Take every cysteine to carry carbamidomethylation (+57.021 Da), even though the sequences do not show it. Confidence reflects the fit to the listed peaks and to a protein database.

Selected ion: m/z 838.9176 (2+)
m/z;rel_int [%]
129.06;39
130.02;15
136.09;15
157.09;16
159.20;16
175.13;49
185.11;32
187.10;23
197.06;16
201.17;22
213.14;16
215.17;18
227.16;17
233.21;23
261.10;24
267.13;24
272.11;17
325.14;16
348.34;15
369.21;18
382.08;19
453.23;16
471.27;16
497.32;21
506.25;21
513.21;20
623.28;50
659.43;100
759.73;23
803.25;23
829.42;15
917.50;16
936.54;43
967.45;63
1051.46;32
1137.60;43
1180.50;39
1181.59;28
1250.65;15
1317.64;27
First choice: IFVHEDVVDAFTER
Match probability: 99%
Matched intensity: 43%; Bonds covered: 7 of 13; Taxon: Mycolicibacterium smegmatis; Observed mass: 1675.821 Da; Order not fixed by the main ion series: I1-F2, V7-D9, A10-E13
Fragment annotation: {"175.13": "y1", "623.28": "y5", "936.54": "y8", "1051.46": "y9", "1180.50": "y10", "1317.64": "y11", "659.43": "y11++", "261.10": "b2", "497.32": "b4", "157.09": "y1-H2O", "233.21": "a2", "1181.59": "y10 13C"}

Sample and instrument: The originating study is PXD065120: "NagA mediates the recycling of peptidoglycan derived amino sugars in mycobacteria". The sample was taken from Mycolicibacterium smegmatis. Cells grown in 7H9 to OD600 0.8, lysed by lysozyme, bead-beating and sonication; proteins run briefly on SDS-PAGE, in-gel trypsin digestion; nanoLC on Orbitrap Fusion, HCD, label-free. Experimental condition: material: whole cells; medium: Middlebrook 7H9; time: mid-exponential phase (OD600 0.8); genotype: nagA deletion mutant. The protease used was trypsin. Data acquired on Orbitrap Fusion. MS2 resolution: low (0.5 m/z tolerance).